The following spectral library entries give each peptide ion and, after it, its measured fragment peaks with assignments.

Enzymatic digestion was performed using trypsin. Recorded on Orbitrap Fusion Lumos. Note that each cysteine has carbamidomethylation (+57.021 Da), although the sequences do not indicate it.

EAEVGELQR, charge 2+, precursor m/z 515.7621
102.055	112	a1
130.050	37	?
155.081	127	?
173.092	153	a2
175.119	102	y1
183.076	147	b2-H2O
183.113	80	?
187.071	36	internal GE
201.087	124	b2
201.121	32	internal EV-CO
229.118	23	internal EV
242.150	19	internal LQ
269.124	11	?
284.122	49	?
286.149	40	y2-NH3
300.155	14	internal AEV
303.177	71	y2
312.119	153	b3-H2O
330.129	89	b3
365.182	30	?
383.193	33	?
399.233	21	y3-NH3
401.209	13	?
411.187	19	b4-H2O
416.261	188	y3
468.210	16	b5-H2O
545.304	95	y4
567.290	14	?
584.316	20	y5-H2O
585.298	38	y5-NH3
602.324	999	y5
684.368	10	y6-NH3
701.393	400	y6
805.341	13	?
812.422	79	y7-H2O
830.435	235	y7
901.475	24	y8
902.462	11	?
Probability: 0.99

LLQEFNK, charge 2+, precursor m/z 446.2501
101.070	85	immonium Q
110.071	57	?
120.080	197	immonium F
129.102	305	y1-H2O
130.086	52	y1-NH3
133.061	51	?
147.113	125	y1
175.119	95	?
199.180	794	a2
226.118	140	?
227.175	132	b2
230.115	46	internal QE-CO
240.097	62	internal QE-H2O
242.150	83	internal LQ
244.129	78	y2-NH3
257.165	62	?
258.108	94	internal QE
261.155	264	y2
262.116	38	internal FN
324.163	60	y5-H2O^2
357.222	48	?
371.190	65	internal LQE
373.190	45	?
387.165	41	internal QEF-H2O
388.150	54	?
405.178	48	internal QEF
406.742	42	?
408.223	252	y3
501.216	42	?
502.193	52	?
519.253	51	y4-H2O
537.266	203	y4
631.276	35	?
639.363	41	?
647.309	181	y5-H2O
648.298	467	y5-NH3
665.323	374	y5
678.403	165	?
695.429	999	?
778.403	249	y6
Probability: 0.99